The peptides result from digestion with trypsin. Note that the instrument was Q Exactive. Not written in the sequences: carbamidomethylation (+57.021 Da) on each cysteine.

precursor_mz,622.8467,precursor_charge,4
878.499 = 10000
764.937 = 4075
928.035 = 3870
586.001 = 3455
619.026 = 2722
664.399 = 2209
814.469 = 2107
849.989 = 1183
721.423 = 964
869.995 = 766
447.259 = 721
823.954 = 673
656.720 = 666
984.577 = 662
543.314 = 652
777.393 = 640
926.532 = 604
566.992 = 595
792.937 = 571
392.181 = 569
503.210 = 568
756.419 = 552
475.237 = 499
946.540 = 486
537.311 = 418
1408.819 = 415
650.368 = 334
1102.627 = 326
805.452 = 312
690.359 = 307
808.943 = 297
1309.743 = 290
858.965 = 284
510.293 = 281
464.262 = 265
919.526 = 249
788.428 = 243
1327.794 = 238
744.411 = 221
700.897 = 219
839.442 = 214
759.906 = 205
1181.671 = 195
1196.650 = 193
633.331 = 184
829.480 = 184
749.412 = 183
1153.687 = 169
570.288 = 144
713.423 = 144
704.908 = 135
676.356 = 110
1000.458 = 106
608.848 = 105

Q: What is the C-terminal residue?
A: Lysine, written K.

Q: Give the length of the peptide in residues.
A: Length: 24 residues.

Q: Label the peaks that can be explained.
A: 878.499: y(18)++, 764.937: y(15)++, 928.035: y(19)++, 586.001: y(18)+++, 619.026: y(19)+++, 664.399: y(13)++, 814.469: y(16)++, 849.989: y(17)++, 721.423: y(14)++, 869.995: y(18)-NH3++, 447.259: y(5), 656.720: y(20)+++, 984.577: y(20)++, 543.314: y(16)+++, 566.992: y(17)+++, 392.181: int. LDY, 503.210: b(4)-H2O, 756.419: y(15)-NH3++, 946.540: y(10), 510.293: y(15)+++, 919.526: y(19)-NH3++, 1327.794: y(13), 749.412: y(22)+++

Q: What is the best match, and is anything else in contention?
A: ELDYLVGAVSNPKRPFAAIVGGSK
Confidence: 99%
Alternatives: -

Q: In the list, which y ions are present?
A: y5, y10, y13, y14, y15, y16, y17, y18, y19, y20 and y22.

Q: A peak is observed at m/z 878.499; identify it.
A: m/z 878.499 represents y(18)++, namely the last 18 residues (GAVSNPKRPFAAIVGGSK), charge 2+.

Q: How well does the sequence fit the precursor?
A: The computed m/z is 622.8444; the error is therefore +3.7 ppm.

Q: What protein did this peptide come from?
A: Phosphoglycerate kinase 1, chloroplastic (PGK1, Q9LD57), residues 254 to 277 (other genes whose proteins hold it: 2).